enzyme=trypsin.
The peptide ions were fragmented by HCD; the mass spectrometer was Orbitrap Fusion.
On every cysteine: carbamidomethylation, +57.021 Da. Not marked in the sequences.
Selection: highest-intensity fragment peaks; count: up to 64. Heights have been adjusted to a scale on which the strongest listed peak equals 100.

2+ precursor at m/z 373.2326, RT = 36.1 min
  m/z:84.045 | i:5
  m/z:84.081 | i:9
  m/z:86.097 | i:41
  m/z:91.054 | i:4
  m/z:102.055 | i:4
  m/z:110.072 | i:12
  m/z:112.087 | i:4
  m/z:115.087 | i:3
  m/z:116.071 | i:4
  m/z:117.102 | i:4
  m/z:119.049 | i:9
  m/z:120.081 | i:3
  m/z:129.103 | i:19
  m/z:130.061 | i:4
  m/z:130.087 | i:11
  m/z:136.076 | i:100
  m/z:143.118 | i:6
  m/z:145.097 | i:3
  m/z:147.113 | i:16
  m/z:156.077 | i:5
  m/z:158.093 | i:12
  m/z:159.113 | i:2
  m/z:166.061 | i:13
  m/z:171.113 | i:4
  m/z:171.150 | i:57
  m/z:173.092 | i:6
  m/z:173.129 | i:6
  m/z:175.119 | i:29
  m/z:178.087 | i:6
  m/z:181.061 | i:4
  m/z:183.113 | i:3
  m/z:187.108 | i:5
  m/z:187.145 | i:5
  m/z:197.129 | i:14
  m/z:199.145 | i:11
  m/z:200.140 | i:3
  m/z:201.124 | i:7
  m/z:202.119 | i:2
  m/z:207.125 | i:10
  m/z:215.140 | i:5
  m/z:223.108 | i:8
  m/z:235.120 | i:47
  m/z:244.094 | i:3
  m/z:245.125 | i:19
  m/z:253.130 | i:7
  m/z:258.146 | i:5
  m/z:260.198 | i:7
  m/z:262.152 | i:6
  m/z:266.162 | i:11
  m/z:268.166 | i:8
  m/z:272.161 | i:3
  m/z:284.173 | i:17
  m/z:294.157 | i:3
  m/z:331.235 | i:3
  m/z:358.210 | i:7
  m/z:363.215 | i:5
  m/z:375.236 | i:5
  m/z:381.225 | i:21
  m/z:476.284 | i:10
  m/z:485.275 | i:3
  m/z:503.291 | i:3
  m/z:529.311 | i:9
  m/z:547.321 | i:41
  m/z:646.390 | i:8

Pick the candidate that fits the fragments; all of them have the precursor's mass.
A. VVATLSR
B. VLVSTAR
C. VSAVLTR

Selected: A, VVATLSR. Match counts for b and y ions: 7 for A, 2 for B and 4 for C.

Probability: 99%
Ions assigned: 171.150 is a2; 86.097 is Imm-L/I; 547.321 is y5; 175.119 is y1; 245.125 is y2-NH3; 158.093 is y1-NH3; 199.145 is b2; 476.284 is y4; 529.311 is y5-H2O; 646.390 is y6; 358.210 is y3-NH3; 262.152 is y2; 375.236 is y3; 112.087 is Imm-R-NH3; 272.161 is int(VAT)